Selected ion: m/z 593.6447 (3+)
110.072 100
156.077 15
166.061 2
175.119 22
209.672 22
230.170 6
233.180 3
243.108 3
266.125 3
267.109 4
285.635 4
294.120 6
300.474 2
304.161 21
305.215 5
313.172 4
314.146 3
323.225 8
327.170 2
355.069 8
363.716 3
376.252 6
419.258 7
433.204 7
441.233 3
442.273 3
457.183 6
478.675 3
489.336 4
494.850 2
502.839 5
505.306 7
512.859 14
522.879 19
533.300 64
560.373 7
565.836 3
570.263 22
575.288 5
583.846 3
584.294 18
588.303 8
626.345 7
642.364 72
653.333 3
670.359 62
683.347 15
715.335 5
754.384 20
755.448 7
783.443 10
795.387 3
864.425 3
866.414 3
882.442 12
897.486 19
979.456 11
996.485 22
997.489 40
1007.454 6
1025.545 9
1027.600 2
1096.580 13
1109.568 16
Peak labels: [(110.072, "imm H"), (175.119, "y1+"), (243.108, "internal NQ"), (267.109, "internal HE"), (285.635, "y4++"), (304.161, "y2+"), (305.215, "intact tag"), (314.146, "internal NQA"), (327.170, "b3-NH3++"), (419.258, "b1+"), (433.204, "y3+"), (505.306, "a2+"), (533.300, "b2+"), (570.263, "y4+"), (642.364, "a3+"), (653.333, "b3-NH3+"), (670.359, "b3+"), (683.347, "y5+"), (754.384, "y6+"), (755.448, "a4+"), (783.443, "b4+"), (864.425, "y7-H2O+"), (882.442, "y7+"), (897.486, "b5+"), (979.456, "y8-NH3+"), (996.485, "y8+"), (1025.545, "b6+"), (1096.580, "b7+"), (1109.568, "y9+")]
Sequences that fit: {"(tmtpro)-NNHLNQAIHEER": "very high"}
Molecular formula: C68[13C]7H120N24[15N]2O24 | Precursor error: -1.2 ppm | Taxon: Python bivittatus | Observed mass: 1777.912 Da

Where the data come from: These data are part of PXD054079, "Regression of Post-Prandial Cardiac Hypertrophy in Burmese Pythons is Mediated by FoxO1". The sample comes from Python bivittatus. The sample: material: heart ventricle tissue; mixed: pooled feeding timepoints (TMT multiplex). The digesting enzyme was trypsin. MS instrument: Q Exactive HF-X. Peaks come from MaxQuant's processed lists, in which most multiply charged fragments are given as 1+.